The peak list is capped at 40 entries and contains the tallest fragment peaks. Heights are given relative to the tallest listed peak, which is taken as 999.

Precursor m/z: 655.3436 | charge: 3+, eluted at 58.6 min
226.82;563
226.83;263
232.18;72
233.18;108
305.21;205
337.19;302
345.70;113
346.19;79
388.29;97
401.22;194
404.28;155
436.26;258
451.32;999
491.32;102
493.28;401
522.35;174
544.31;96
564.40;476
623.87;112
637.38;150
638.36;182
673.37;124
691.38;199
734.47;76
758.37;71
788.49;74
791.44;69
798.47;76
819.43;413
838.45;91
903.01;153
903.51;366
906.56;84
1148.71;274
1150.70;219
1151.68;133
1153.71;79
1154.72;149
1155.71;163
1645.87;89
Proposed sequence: [+304.2071]-MGPTQMTDSM[+15.9949]IK[+304.2071]
Estimated confidence: 95%
PTMs: a TMTpro tag on the N-terminus, oxidation on M10 and a TMTpro tag on K12
Chemical formula: C70[13C]14H144N16[15N]4O26S3
Monoisotopic mass: 1963.0074 Da
Precursor error: +0.8 ppm
Protein match: Probable acetyl-CoA acetyltransferase (Bd2095, Q6MLB9)
Location: 134-145
Neutral mass: 1963.009 Da
Ion assignments: 305.21 [intact tag], 436.26 [b1], 451.32 [y1], 493.28 [b2], 564.40 [y2], 673.37 [b4-H2O], 691.38 [b4], 734.47 [y4-CH4SO], 791.44 [a5], 798.47 [y4], 819.43 [b5]

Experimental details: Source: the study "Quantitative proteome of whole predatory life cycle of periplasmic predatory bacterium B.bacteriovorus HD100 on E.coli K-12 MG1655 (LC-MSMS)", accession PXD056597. The sample under study is from Bdellovibrio bacteriovorus HD100. Sample conditions: strain: HD100 and K-12 MG1655; material: cell pellet; genotype: wild type; medium: Ca/HEPES buffer. Protease used: trypsin. Acquisition was done on Orbitrap Fusion Lumos.